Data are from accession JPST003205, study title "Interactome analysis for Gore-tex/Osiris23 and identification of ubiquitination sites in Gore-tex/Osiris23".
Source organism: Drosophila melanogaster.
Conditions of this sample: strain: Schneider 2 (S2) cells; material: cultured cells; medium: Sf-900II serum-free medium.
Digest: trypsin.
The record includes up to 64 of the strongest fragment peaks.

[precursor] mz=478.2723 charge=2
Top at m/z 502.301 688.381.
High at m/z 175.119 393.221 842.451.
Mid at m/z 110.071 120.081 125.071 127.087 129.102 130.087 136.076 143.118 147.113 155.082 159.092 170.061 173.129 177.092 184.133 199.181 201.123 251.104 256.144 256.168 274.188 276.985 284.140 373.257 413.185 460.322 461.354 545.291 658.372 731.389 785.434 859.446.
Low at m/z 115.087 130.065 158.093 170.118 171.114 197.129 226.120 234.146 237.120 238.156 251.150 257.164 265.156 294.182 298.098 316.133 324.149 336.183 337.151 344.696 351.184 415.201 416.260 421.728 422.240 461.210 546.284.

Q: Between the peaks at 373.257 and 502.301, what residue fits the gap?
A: It works out to 129.044, which fits glutamate (E) (residue mass 129.043).

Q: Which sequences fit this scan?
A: LGPWEVVR (99%)

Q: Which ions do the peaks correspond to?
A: 175.119 [y1+] | 274.188 [y2+] | 373.257 [y3+] | 502.301 [y4+] | 688.381 [y5+] | 344.696 [y5++] | 785.434 [y6+] | 393.221 [y6++] | 842.451 [y7+] | 421.728 [y7++] | 171.114 [b2+] | 158.093 [y1-NH3+] | 257.164 [y2-NH3+] | 336.183 [y5-NH3++] | 143.118 [a2+] | 127.087 [internal GP-CO] | 155.082 [internal GP] | 256.144 [internal PW-CO] | 284.140 [internal PW] | 316.133 [internal WE] | 413.185 [internal PWE] | 415.201 [internal WEV] | 159.092 [W immonium]